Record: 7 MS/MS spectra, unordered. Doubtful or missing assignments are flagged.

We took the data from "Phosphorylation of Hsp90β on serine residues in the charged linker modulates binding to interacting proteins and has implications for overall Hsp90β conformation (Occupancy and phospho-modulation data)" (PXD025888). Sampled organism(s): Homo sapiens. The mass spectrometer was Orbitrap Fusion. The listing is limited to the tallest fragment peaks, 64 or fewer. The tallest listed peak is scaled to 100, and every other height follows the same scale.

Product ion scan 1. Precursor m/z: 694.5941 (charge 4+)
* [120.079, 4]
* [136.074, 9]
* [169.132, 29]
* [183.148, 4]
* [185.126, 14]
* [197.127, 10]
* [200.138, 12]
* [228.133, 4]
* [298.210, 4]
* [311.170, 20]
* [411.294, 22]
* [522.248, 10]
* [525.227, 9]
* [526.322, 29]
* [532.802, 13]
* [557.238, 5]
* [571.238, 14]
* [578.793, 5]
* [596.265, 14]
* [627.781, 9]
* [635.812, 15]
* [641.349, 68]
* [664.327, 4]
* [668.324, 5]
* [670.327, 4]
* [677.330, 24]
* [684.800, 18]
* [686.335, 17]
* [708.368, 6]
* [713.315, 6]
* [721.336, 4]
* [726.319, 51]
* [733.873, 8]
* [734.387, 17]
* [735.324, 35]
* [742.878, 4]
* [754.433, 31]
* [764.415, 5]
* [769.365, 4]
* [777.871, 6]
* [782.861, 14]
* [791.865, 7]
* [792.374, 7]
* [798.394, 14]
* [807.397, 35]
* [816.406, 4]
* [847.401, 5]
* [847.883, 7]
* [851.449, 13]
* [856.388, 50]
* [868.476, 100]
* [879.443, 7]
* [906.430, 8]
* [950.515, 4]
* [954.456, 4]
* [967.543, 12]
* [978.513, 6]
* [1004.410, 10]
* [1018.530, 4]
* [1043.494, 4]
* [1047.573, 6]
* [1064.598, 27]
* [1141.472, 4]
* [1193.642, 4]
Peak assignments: 185.126 y1+ +R[Label:13C(6)15N(4)], 298.210 y2+ +I, 411.294 y3+ +L, 526.322 y4+ +D, 641.349 y5+ +D, 754.433 y6+ +I, 868.476 y7+ +N, 967.543 y8+ +V, 1064.598 y9+ +P, 532.802 y9++, 1193.642 y10+ +E, 1004.410 b9+, 1141.472 b10+ +H, 571.238 b10++, 627.781 b11++ +I, 684.800 b12++ +N, 735.324 b13++ +T, 791.865 b14++ +I, 856.388 b15++ +E, 954.456 b17++ +PV, 851.449 y7-NH3+, 950.515 y8-NH3+, 1047.573 y9-NH3+, 525.227 b5-H3PO4+, 596.265 b6-H3PO4+, 906.430 b9-H3PO4+, 1043.494 b10-H3PO4+, 522.248 b10-H3PO4++, 578.793 b11-H3PO4++, 635.812 b12-H3PO4++, 686.335 b13-H3PO4++, 726.319 b13-H2O++, 742.878 b14-H3PO4++, 782.861 b14-H2O++, 807.397 b15-H3PO4++, 169.132 internal-PV-CO, 197.127 internal-PV, 200.138 internal-IN-CO, 228.133 internal-IN, 311.170 internal-PNV, 792.374 b14++ isotope
Call: DR[Label:13C(6)15N(4)]SSS[Phospho]APNVHINTIEPVNIDDLIR[Label:13C(6)15N(4)] (low, 40%) / DR[Label:13C(6)15N(4)]SS[Phospho]SAPNVHINTIEPVNIDDLIR[Label:13C(6)15N(4)] (very low, 30%) / DR[Label:13C(6)15N(4)]S[Phospho]SSAPNVHINTIEPVNIDDLIR[Label:13C(6)15N(4)] (very low, 25%)
Too few site-determining ions to place the modification firmly.

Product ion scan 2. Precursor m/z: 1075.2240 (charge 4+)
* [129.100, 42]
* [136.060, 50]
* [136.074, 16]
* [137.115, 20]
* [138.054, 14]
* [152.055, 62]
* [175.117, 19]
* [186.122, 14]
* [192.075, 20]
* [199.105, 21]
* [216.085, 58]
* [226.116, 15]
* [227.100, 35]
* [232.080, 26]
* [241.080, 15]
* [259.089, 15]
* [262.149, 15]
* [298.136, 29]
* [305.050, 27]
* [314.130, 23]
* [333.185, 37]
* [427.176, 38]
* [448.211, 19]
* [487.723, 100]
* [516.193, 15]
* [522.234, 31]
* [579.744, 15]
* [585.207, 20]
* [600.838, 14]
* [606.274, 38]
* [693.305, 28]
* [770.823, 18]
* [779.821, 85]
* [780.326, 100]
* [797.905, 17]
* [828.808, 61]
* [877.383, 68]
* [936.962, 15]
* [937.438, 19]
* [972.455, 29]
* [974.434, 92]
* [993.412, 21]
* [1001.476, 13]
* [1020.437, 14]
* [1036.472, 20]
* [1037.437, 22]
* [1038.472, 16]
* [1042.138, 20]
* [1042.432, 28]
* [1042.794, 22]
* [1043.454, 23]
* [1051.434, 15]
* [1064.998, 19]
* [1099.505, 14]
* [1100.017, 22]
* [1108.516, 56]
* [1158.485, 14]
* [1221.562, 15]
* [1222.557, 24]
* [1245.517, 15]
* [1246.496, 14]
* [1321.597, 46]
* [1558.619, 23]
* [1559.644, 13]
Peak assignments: 175.117 y1+ +R, 262.149 y2+ +S, 448.211 y4+ +DA, 606.274 y6+ +SA, 693.305 y7+ +S, 780.326 y8+ +S, 877.383 y9+ +P, 974.434 y10+ +P, 487.723 y10++, 828.808 y16++, 333.185 b3+ +FGK, 797.905 b15++, 936.962 b17++ +YD, 972.455 b18++ +A, 1036.472 b20++ +GA, 1064.998 b21++ +G, 1108.516 b22++ +S, 1221.562 b24++ +PE, 1321.597 b26++ +AE, 1043.454 y11-H3PO4+, 522.234 y11-H3PO4++, 1158.485 y12-H3PO4+, 579.744 y12-H3PO4++, 1245.517 y13-H3PO4+, 1558.619 y16-H3PO4+, 779.821 y16-H3PO4++, 1099.505 b22-H2O++, 1100.017 b22-NH3++, 186.122 internal-GK, 199.105 internal-PT, 226.116 internal-QP, 227.100 internal-PE, 298.136 internal-PEA, 314.130 internal-SPE, 427.176 internal-PEAE, 136.074 immonium Y, 1559.644 y16-H3PO4+ isotope
Call: FGKPELPRQPGSTAQYDAGAGSPEAEPTDSDS[Phospho]PPSSSADASR (high, 98%)
Monoisotopic mass: 4296.8721 Da
Bond coverage: 17 of 41

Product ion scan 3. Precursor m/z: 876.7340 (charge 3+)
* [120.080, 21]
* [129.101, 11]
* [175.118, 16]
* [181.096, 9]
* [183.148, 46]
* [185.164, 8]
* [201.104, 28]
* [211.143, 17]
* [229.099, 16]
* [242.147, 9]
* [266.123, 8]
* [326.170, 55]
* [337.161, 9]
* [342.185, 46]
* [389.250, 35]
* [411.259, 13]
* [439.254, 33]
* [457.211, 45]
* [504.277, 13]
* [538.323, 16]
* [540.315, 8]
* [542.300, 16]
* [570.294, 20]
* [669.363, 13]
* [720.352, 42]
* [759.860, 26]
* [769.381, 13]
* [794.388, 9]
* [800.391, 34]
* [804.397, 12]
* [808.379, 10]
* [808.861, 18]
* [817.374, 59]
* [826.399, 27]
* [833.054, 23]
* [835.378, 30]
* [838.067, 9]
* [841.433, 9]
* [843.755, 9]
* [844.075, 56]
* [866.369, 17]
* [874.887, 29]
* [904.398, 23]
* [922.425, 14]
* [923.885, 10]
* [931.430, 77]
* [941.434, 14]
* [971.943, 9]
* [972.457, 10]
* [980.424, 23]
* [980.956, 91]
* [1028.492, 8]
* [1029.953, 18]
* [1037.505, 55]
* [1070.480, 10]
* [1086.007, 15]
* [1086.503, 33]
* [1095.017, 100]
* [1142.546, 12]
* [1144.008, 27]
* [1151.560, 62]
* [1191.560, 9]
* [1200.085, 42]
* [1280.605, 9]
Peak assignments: 175.118 y1+ +R, 389.250 y3+ +IT, 504.277 y4+ +D, 720.352 y6+ +SE, 835.378 y7+ +D, 922.425 y8+ +S, 808.861 y14++, 866.369 y15++ +D, 923.885 y16++ +D, 980.424 y17++ +I, 1029.953 y18++ +V, 1086.503 y19++ +L, 1144.008 y20++ +D, 833.054 y22+++ +PI, 229.099 b2+ +MP, 342.185 b3+ +I, 457.211 b4+ +D, 570.294 b5+ +L, 669.363 b6+ +V, 817.374 y7-H2O+, 904.398 y8-H2O+, 759.860 y14-H3PO4++, 874.887 y16-H3PO4++, 931.430 y17-H3PO4++, 980.956 y18-H3PO4++, 1037.505 y19-H3PO4++, 1095.017 y20-H3PO4++, 1191.560 y21-H2O++, 1200.085 y22-H3PO4++, 1151.560 b10-NH3+, 1280.605 b11-NH3+, 201.104 a2+, 542.300 a5+, 844.075 parent-H3PO4+++, 183.148 internal-PI-CO, 211.143 internal-PI, 326.170 internal-PID, 439.254 internal-PIDL, 538.323 internal-PIDLV
Call: MPIDLVIDDREGGS[Phospho]KSDSEDITR (low, 55%) / MPIDLVIDDREGGSKS[Phospho]DSEDITR (low, 45%)
Too few site-determining ions to place the modification firmly.

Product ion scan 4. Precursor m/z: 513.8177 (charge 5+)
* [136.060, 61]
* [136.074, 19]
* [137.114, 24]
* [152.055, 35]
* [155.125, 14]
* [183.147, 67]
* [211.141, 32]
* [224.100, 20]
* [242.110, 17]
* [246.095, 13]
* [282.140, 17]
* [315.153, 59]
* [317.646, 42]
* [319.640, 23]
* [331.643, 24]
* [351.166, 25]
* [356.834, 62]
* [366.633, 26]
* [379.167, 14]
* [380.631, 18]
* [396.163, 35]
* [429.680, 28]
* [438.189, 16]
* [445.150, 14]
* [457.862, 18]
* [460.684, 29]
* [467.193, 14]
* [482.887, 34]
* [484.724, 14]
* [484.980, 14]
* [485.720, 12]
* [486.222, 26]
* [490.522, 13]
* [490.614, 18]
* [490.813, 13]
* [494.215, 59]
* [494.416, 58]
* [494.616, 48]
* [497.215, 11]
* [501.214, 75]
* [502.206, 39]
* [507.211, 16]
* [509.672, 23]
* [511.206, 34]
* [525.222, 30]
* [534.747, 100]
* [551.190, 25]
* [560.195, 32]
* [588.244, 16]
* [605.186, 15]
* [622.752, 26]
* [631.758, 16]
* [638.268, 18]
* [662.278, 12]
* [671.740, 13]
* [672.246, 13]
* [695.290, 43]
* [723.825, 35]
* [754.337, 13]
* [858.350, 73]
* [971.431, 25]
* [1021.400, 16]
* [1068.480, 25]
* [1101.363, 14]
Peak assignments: 155.125 y1+ +K[Label:13C(6)15N(2)], 315.153 y2+ +C[Carbamidomethyl], 501.214 y4+ +GE, 638.268 y5+ +H, 319.640 y5++, 695.290 y6+ +G, 858.350 y7+ +Y, 429.680 y7++, 971.431 y8+ +L, 486.222 y8++, 1068.480 y9+ +P, 534.747 y9++, 356.834 y9+++, 723.825 y13++, 482.887 y13+++, 282.140 b2+ +R[Label:13C(6)15N(4)]D, 380.631 b6++, 445.150 b7++ +E, 509.672 b8++ +E, 560.195 b9++ +T, 137.114 y1-H2O+, 438.189 b4-H3PO4+, 525.222 b5-H3PO4+, 605.186 b5-H2O+, 662.278 b6-H3PO4+, 331.643 b6-H3PO4++, 396.163 b7-H3PO4++, 460.684 b8-H3PO4++, 1021.400 b9-H3PO4+, 1101.363 b9-H2O+, 511.206 b9-H3PO4++, 551.190 b9-H2O++, 588.244 b11-H3PO4++, 631.758 b12-H3PO4++, 671.740 b12-H2O++, 494.215 parent-H3PO4^5, 183.147 internal-PL-CO, 211.141 internal-PL, 224.100 internal-PGS-H2O, 242.110 internal-PGS, 379.167 internal-PGSH, 136.074 immonium Y, 494.416 parent-H3PO4^5 isotope, 494.616 parent-H3PO4^5 2nd isotope, 672.246 b12-H2O++ isotope
Call: R[Label:13C(6)15N(4)]DS[Phospho]SSHEETPGSHPLYGHGEC[Carbamidomethyl]K[Label:13C(6)15N(2)] (medium, 70%) / R[Label:13C(6)15N(4)]DSS[Phospho]SHEETPGSHPLYGHGEC[Carbamidomethyl]K[Label:13C(6)15N(2)] (very low, 15%) / R[Label:13C(6)15N(4)]DSSS[Phospho]HEETPGSHPLYGHGEC[Carbamidomethyl]K[Label:13C(6)15N(2)] (very low, 10%)
Too few site-determining ions to place the modification firmly.

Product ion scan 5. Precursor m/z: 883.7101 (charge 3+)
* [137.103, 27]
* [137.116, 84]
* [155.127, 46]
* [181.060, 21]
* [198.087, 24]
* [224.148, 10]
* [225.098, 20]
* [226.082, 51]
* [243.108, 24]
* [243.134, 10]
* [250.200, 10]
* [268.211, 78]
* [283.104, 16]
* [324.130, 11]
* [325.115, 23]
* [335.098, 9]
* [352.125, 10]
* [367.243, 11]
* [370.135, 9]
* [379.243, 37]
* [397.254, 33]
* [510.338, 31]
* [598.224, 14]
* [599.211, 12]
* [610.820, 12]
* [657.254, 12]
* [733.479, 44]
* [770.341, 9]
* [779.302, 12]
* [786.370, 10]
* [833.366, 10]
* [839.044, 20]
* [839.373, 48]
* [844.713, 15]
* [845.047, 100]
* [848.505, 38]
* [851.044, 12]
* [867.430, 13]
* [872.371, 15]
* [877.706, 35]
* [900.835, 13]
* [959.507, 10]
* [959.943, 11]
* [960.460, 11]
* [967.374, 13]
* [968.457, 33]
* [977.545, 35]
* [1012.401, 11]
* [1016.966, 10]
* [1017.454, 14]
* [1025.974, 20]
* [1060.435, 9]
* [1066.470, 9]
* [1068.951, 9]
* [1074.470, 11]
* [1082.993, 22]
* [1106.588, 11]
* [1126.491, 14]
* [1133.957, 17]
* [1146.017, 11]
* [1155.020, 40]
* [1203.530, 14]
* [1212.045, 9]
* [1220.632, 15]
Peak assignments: 155.127 y1+ +K[Label:13C(6)15N(2)], 268.211 y2+ +L, 397.254 y3+ +E, 510.338 y4+ +I, 733.479 y6+ +SK[Label:13C(6)15N(2)], 367.243 y6++, 848.505 y7+ +D, 977.545 y8+ +E, 1106.588 y9+ +E, 1220.632 y10+ +N, 610.820 y10++, 833.366 y13++ +YS[Phospho]D, 1017.454 y16++ +SDR[Label:13C(6)15N(4)], 243.108 b2+ +QN, 137.116 y1-H2O+, 250.200 y2-H2O+, 379.243 y3-H2O+, 867.430 y14-H3PO4++, 968.457 y16-H3PO4++, 1025.974 y17-H3PO4++, 1082.993 y18-H3PO4++, 1155.020 y20-H3PO4++, 1212.045 y21-H3PO4++, 225.098 b2-H2O+, 226.082 b2-NH3+, 283.104 b3-NH3+, 370.135 b4-NH3+, 598.224 b6-H2O+, 599.211 b6-NH3+, 967.374 b9-NH3+, 851.044 parent-H3PO4+++, 877.706 parent-H2O+++, 224.148 internal-SK[Label:13C(6)15N(2)], 243.134 internal-IE
Call: QNGSNDSDR[Label:13C(6)15N(4)]YS[Phospho]DNEEDSK[Label:13C(6)15N(2)]IELK[Label:13C(6)15N(2)] (fairly high, 95%)
Monoisotopic mass: 2648.1085 Da
Bond coverage: 12 of 21

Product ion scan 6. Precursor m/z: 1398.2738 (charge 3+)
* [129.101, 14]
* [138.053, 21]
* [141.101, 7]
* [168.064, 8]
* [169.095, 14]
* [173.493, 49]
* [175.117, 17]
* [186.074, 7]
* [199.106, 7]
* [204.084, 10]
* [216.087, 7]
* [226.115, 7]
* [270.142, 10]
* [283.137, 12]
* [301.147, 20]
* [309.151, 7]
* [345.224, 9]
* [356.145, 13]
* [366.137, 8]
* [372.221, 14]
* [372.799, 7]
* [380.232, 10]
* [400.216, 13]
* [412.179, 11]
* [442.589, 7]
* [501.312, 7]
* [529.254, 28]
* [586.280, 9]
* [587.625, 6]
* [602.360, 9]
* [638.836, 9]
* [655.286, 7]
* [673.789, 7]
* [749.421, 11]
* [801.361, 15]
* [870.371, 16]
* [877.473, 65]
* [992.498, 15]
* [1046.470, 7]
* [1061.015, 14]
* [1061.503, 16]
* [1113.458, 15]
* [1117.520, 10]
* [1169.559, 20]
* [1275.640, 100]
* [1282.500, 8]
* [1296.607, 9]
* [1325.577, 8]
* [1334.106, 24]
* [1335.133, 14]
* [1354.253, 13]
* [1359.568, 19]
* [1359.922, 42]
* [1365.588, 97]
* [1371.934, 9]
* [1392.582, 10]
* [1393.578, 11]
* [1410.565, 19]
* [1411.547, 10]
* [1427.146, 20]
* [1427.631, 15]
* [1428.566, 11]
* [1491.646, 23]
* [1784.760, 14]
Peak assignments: none
Call: no peptide assigned

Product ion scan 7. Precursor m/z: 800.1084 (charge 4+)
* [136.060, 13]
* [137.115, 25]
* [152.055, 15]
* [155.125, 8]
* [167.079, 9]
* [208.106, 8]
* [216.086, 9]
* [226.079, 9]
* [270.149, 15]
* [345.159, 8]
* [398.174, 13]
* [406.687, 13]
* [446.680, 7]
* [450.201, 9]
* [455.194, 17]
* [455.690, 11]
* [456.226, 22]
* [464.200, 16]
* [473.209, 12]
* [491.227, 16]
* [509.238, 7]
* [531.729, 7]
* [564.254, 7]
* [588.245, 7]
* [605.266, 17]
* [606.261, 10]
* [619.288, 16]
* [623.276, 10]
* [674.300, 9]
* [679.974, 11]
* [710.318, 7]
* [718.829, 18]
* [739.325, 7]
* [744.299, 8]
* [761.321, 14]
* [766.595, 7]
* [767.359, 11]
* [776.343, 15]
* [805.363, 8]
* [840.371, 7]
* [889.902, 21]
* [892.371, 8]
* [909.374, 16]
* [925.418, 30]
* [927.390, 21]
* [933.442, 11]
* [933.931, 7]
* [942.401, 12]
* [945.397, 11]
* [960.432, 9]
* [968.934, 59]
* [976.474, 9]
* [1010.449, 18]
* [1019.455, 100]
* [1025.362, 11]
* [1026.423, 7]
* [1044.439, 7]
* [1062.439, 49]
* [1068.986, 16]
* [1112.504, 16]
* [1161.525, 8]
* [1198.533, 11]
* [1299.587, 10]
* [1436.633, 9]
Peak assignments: 155.125 y1+ +K[Label:13C(6)15N(2)], 270.149 y2+ +D, 456.226 y3+ +W, 619.288 y4+ +Y, 805.363 y5+ +W, 1062.439 y7+ +PC[Carbamidomethyl], 531.729 y7++, 1198.533 y8+ +K[Label:13C(6)15N(2)], 1299.587 y9+ +T, 1436.633 y10+ +H, 718.829 y10++, 776.343 y11++ +D, 889.902 y13++ +NL, 925.418 y14++ +A, 968.934 y15++ +S, 1019.455 y16++ +T, 679.974 y16+++, 1068.986 y17++ +V, 1112.504 y18++ +S, 739.325 y24++++, 509.238 b4+, 623.276 b5+ +N, 710.318 b6+ +S, 137.115 y1-H2O+, 1044.439 y7-H2O+, 960.432 y15-NH3++, 1010.449 y16-H2O++, 226.079 b2-H2O+, 491.227 b4-H2O+, 605.266 b5-H2O+, 606.261 b5-NH3+
Call: ENK[Label:13C(6)15N(2)]ENSS[Phospho]PSVTSANLDHTK[Label:13C(6)15N(2)]PC[Carbamidomethyl]WYWDK[Label:13C(6)15N(2)] (fairly high, 90%)
Monoisotopic mass: 3196.4023 Da
Bond coverage: 20 of 25